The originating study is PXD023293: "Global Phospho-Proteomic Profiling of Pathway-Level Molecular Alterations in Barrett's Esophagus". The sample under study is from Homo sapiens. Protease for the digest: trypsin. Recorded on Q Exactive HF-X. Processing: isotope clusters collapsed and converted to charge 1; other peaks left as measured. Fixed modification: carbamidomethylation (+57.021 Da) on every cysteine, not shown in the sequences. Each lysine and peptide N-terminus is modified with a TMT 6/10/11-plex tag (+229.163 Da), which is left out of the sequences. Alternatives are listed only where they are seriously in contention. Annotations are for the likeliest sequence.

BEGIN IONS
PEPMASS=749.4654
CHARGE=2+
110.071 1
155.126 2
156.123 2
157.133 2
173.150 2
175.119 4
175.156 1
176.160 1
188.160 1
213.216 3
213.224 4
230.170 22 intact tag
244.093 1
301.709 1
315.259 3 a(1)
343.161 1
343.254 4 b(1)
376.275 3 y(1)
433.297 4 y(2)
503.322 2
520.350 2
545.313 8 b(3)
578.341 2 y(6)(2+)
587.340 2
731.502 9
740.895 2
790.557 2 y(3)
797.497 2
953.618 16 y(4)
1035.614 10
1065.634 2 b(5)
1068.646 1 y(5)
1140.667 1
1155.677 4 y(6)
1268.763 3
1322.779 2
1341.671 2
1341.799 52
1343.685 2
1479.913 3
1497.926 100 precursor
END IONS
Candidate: LSDYKGK
Match confidence: 99%
Formula: C60[13C]12H119N12[15N]3O18 | Mass error: -0.6 ppm | Matched intensity: 59% | Bond coverage: 6 of 6 | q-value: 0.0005 | Observed mass: 1496.916 Da